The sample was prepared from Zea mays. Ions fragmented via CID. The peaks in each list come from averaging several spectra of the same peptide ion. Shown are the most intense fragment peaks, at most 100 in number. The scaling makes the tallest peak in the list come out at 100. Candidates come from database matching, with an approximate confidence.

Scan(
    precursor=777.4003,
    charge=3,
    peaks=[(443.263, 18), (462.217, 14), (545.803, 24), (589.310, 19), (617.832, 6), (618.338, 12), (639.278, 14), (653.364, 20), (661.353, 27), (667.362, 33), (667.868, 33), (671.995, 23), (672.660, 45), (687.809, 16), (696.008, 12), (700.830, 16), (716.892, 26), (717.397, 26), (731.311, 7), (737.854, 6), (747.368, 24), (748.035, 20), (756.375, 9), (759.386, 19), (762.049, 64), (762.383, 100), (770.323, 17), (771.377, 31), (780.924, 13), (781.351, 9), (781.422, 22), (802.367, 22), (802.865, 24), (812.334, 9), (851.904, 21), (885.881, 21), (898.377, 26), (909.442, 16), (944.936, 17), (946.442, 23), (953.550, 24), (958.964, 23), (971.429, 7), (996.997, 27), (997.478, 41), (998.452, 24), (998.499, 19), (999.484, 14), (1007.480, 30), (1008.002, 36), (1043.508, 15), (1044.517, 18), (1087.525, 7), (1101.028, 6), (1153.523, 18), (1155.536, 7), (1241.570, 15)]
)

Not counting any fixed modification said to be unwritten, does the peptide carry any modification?
No modifications to list.

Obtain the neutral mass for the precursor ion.
The m/z less the proton mass (1.00728), all multiplied by 3, is 2329.179 Da.

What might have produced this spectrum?
RPWILSSLHSGVVQMWDYR
How sure: 0.99

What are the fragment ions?
* 545.803 = b(9)++
* 589.310 = b(10)++
* 617.832 = b(11)++
* 639.278 = y(4)
* 667.362 = b(12)++
* 667.868 = b(12)++ isotope
* 716.892 = b(13)++
* 717.397 = b(13)++ isotope
* 770.323 = y(5)
* 771.377 = precursor-H2O+++
* 780.924 = b(14)++
* 781.422 = b(14)++ isotope
* 898.377 = y(6)
* 953.550 = b(8)
* 996.997 = b(17)++
* 1087.525 = y(18)++
* 1153.523 = y(9)

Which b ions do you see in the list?
b8, b9, b10, b11, b12, b13, b14 and b17.